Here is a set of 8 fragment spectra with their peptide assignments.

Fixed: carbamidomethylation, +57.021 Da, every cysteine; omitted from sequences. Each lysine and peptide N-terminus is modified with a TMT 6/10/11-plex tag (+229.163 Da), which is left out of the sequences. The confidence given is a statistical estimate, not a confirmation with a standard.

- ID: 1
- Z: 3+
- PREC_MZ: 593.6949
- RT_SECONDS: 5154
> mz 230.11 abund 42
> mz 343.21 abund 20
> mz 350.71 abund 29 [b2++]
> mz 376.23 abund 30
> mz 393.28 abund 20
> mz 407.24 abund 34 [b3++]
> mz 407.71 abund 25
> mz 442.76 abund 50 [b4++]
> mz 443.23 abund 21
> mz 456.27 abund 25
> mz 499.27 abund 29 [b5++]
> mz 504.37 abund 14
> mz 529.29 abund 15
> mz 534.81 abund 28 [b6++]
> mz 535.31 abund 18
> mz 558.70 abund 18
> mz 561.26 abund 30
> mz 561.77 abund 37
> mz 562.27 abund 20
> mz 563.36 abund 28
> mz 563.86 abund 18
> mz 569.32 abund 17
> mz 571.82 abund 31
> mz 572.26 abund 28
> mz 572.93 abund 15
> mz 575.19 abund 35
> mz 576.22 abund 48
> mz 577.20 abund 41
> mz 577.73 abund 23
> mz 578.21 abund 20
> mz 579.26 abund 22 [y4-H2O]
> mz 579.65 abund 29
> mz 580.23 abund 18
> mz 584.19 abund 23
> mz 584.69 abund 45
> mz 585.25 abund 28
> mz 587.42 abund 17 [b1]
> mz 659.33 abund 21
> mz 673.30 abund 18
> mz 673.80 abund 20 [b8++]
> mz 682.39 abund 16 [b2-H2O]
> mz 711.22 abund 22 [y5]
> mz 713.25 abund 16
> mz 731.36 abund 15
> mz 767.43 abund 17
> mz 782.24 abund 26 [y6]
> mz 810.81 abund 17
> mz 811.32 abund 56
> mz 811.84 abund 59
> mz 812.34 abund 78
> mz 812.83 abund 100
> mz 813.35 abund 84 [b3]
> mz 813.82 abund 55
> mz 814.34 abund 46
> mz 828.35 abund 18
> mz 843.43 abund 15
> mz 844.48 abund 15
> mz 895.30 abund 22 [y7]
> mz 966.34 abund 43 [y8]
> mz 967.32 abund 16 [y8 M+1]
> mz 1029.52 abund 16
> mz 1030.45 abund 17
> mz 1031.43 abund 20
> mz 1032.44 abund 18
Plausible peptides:
* KIIAIANYVCR: 0.99

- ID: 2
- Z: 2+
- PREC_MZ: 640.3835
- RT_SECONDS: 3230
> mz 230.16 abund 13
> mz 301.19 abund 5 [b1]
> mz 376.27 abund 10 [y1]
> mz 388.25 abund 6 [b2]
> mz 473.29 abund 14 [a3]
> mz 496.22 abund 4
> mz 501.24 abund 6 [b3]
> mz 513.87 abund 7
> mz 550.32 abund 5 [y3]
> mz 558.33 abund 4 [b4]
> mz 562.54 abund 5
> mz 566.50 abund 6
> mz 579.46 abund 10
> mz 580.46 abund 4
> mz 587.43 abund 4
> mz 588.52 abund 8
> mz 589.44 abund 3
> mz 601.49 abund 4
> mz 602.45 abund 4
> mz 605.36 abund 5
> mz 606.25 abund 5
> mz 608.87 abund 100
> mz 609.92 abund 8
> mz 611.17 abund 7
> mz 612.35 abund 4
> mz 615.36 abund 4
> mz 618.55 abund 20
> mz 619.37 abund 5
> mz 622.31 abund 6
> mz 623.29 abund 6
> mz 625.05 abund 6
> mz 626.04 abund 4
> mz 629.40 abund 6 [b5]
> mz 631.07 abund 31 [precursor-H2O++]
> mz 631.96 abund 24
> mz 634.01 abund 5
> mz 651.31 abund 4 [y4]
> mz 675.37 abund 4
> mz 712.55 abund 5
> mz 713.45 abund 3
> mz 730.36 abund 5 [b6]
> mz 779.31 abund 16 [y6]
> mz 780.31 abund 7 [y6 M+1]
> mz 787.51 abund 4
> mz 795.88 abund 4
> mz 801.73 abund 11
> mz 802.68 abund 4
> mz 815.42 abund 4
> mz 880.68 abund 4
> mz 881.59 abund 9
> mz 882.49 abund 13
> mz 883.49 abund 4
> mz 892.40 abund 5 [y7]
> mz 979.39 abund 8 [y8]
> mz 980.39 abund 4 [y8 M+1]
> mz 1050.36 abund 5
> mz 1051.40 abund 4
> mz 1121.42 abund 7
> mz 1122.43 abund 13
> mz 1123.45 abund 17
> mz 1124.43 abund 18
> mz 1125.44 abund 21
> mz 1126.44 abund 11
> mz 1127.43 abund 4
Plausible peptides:
* ASIGATSSK: 0.99

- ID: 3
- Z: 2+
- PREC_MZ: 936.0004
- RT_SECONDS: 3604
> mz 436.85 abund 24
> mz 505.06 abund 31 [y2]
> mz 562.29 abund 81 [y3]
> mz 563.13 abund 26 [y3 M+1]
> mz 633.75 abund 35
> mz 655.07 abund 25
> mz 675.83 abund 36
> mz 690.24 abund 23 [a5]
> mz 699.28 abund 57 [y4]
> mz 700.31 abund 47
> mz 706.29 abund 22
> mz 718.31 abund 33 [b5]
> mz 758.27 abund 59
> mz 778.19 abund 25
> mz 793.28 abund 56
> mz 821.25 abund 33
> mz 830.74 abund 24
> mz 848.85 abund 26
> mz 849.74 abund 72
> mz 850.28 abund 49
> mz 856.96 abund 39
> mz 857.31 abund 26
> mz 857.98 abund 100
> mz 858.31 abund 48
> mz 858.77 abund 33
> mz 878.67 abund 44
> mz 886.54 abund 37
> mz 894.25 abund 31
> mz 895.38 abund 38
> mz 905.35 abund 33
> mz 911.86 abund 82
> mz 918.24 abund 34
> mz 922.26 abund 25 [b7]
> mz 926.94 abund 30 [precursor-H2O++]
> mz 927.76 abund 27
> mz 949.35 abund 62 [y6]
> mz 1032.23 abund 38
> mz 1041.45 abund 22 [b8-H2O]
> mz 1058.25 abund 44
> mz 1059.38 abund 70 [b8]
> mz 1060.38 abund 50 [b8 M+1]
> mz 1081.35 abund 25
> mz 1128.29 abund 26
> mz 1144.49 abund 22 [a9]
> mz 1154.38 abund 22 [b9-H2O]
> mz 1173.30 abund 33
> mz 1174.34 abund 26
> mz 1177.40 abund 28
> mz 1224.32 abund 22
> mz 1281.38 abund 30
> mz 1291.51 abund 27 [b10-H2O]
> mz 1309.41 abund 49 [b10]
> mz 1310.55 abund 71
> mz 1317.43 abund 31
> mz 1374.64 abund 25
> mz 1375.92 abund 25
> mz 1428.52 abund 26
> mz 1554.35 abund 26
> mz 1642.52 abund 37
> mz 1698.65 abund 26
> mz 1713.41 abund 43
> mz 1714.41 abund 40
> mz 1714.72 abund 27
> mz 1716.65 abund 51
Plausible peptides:
* GPNGYGFHLHGEK: 0.99

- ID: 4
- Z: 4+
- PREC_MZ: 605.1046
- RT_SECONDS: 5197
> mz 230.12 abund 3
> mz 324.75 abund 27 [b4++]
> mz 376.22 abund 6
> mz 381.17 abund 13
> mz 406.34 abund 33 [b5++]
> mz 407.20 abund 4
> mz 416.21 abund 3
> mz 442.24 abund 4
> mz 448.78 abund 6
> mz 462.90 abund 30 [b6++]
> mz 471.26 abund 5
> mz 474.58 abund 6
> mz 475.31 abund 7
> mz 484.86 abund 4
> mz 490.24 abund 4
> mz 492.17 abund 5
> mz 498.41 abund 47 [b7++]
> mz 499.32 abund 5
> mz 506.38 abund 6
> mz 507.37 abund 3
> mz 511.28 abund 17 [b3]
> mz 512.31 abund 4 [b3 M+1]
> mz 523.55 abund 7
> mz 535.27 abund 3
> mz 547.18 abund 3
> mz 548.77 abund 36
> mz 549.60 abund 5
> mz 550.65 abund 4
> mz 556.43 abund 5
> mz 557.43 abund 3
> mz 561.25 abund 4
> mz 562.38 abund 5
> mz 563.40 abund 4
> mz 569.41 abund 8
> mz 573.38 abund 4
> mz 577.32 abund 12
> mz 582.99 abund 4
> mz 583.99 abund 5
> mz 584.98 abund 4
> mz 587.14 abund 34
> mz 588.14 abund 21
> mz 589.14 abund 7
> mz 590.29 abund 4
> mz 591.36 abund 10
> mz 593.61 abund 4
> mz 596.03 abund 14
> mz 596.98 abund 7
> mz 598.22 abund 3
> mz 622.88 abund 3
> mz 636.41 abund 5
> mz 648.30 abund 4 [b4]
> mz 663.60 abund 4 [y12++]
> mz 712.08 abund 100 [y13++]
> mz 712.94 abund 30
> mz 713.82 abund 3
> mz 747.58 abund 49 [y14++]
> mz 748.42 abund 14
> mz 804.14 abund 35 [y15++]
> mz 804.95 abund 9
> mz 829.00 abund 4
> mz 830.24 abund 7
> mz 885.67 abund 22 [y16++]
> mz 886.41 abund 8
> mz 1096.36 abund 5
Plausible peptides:
* APLHYLAPLLSNLSQRPAAR: 0.90

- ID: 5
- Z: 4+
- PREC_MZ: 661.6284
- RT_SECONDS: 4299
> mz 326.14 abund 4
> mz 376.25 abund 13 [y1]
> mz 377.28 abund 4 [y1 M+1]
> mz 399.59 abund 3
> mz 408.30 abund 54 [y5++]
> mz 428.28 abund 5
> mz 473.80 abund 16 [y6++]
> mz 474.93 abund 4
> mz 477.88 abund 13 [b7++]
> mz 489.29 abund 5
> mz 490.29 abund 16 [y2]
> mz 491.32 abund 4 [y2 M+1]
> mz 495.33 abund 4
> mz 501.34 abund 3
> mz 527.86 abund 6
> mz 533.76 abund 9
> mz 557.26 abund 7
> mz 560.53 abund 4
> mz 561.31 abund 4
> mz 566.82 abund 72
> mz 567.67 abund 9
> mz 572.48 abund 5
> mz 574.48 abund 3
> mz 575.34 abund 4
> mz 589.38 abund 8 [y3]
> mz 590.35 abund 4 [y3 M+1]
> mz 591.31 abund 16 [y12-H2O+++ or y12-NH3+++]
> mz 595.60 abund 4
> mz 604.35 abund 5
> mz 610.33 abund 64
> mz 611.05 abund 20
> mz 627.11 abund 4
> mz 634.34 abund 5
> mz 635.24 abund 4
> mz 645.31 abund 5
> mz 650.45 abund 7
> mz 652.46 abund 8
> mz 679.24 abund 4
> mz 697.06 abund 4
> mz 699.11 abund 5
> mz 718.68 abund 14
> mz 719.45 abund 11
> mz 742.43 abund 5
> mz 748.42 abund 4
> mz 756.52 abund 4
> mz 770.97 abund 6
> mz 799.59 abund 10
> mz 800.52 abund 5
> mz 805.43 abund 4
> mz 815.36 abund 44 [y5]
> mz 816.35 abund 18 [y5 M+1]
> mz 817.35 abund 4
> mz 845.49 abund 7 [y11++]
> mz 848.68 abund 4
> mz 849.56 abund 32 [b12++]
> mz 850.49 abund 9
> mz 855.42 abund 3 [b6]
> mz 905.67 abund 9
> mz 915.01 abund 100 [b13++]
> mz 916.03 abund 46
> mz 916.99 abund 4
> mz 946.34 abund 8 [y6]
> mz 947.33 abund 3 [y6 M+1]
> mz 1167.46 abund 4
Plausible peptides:
* SNTPILVDGKDVMPEVNK: 0.99

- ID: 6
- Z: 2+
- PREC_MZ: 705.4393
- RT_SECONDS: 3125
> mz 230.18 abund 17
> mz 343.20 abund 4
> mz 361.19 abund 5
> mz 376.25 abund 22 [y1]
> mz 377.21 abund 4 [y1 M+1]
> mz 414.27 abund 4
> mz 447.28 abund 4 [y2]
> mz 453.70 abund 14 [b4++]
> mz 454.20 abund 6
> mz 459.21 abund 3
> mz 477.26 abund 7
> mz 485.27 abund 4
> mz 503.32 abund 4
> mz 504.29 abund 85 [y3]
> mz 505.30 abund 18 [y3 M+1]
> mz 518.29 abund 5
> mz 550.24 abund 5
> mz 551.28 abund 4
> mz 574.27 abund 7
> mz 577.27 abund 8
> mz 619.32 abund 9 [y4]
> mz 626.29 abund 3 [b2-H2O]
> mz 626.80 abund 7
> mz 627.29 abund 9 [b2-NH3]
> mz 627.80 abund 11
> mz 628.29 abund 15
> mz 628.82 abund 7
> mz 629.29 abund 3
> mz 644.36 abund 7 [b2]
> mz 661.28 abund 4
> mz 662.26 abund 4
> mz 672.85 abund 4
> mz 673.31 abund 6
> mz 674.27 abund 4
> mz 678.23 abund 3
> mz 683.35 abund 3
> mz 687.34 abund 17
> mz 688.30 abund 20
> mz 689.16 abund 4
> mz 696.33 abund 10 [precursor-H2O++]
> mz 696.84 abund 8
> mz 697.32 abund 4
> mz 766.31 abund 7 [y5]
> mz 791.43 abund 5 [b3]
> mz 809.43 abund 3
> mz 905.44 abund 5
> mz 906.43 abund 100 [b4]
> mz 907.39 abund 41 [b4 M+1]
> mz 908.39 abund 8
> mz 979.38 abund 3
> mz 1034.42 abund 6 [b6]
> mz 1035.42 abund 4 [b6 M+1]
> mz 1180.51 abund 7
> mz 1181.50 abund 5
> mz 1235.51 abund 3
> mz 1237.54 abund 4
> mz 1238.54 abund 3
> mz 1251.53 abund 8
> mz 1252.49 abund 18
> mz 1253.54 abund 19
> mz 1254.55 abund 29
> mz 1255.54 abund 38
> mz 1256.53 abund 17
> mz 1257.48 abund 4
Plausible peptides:
* GKFDGAK: 0.98

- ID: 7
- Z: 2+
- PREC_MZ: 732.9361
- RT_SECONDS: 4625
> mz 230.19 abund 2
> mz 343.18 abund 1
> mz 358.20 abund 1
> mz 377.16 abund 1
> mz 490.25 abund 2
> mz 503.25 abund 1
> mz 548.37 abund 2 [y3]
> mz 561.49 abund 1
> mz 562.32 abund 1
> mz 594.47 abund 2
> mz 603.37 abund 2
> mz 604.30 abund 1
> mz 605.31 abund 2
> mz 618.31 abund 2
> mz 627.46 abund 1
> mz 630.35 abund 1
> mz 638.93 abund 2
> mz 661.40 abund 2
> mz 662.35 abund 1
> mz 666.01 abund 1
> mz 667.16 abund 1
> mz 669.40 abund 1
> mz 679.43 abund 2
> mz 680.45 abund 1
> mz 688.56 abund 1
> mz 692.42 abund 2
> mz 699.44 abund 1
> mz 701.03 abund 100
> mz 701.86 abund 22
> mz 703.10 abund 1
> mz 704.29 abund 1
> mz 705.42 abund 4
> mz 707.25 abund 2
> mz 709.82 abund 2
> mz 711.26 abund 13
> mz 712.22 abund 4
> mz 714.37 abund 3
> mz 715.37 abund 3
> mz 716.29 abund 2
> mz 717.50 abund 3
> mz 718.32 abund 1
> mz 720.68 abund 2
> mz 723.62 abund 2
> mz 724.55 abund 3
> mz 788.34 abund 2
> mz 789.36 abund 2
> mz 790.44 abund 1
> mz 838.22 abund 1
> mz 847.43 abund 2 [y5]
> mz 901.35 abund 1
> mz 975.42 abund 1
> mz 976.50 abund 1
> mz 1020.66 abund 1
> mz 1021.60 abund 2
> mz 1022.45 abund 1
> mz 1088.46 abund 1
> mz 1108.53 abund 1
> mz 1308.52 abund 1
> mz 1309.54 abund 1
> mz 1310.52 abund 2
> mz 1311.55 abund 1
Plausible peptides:
* M[Oxidation]LQWLATK: 0.90

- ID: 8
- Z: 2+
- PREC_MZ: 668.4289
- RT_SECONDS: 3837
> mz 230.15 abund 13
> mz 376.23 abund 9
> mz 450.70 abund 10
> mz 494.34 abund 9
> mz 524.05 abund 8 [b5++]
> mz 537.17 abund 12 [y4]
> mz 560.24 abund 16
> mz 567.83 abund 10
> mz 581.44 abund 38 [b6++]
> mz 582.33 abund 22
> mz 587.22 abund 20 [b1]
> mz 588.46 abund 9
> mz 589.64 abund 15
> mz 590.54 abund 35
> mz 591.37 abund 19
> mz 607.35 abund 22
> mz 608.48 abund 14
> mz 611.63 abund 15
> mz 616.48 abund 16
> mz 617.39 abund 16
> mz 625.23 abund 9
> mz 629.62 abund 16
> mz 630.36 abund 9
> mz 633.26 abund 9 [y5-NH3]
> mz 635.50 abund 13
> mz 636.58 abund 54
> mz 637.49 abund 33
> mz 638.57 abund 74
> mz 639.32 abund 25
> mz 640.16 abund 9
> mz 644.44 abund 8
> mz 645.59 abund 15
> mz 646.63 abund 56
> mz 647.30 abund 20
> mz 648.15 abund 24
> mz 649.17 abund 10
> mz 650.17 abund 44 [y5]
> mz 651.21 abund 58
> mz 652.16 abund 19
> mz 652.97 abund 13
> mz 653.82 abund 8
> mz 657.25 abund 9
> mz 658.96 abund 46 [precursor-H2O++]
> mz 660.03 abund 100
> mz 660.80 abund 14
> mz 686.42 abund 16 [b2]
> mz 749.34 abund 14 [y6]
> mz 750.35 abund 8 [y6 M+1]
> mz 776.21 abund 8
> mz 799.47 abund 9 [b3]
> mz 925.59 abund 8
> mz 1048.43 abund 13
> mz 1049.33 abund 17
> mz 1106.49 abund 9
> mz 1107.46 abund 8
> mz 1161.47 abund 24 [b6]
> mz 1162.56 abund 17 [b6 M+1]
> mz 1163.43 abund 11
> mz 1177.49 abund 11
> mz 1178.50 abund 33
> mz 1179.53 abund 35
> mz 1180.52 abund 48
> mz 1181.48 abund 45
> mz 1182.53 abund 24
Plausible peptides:
* KVITFNR: 0.95

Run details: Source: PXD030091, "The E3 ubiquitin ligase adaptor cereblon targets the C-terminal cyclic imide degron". Species listed for the study: Homo sapiens and Bos taurus. Sample details: strain: MM.1S; material: cells. The sample was digested using trypsin. Which instrument and fragmentation? Orbitrap Fusion Lumos and CID. Expect fragment mass errors of up to 0.5 m/z.